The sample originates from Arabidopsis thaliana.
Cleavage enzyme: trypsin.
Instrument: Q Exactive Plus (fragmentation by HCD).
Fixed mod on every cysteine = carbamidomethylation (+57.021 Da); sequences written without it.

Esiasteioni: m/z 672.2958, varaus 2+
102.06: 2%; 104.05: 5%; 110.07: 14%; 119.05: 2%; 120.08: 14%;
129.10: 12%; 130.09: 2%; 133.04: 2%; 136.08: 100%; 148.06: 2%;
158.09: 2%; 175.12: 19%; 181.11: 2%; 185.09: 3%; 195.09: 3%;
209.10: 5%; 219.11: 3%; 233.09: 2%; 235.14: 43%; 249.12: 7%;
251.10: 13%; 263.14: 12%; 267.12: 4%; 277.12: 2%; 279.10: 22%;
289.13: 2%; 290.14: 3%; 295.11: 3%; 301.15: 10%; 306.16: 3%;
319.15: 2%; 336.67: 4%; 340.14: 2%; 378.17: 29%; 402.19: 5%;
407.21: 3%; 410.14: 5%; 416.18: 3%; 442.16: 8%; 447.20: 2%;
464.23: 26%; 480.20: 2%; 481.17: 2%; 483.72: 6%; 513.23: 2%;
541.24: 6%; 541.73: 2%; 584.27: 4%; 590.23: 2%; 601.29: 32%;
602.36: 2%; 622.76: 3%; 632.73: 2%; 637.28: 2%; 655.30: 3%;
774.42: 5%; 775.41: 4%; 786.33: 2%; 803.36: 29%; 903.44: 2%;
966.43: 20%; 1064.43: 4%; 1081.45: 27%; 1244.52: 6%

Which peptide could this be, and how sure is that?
{"VYDYMAHGTMR": "very high, 99%"}

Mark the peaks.
* 136.08 = immonium Y
* 235.14 = a2
* 601.29 = y5
* 803.36 = y7
* 378.17 = b3
* 1081.45 = y9
* 464.23 = y4
* 279.10 = internal YD
* 966.43 = y8
* 175.12 = y1
* 110.07 = immonium H
* 251.10 = internal YD-CO
* 263.14 = b2
* 301.15 = y5++
* 442.16 = internal YDY
* 483.72 = y8++
* 1244.52 = y10
* 402.19 = y7++
* 410.14 = internal DYM
* 104.05 = immonium M
* 209.10 = internal AH
* 336.67 = y6++
* 267.12 = internal YM-CO
* 1064.43 = y9-NH3
* 584.27 = y5-NH3
* 407.21 = y3
* 295.11 = internal YM
* 195.09 = internal HG
* 622.76 = y10++
* 306.16 = y2
* 655.30 = y6-NH3
* 158.09 = y1-NH3
* 340.14 = internal MAH
* 289.13 = y2-NH3
* 447.20 = y4-NH3
* 481.17 = internal DYMA
* 181.11 = internal AH-CO

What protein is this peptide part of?
Receptor-like protein kinase FERONIA (FER, Q9SCZ4), residues 609 to 619; number of other genes with the same peptide: 5.

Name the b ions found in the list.
b2 and b3.

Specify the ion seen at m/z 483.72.
m/z 483.72 is identified as y8++, representing the last 8 residues (YMAHGTMR), charge 2+.

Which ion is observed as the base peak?
That's immonium Y at m/z 136.08, in other words the immonium ion of tyrosine.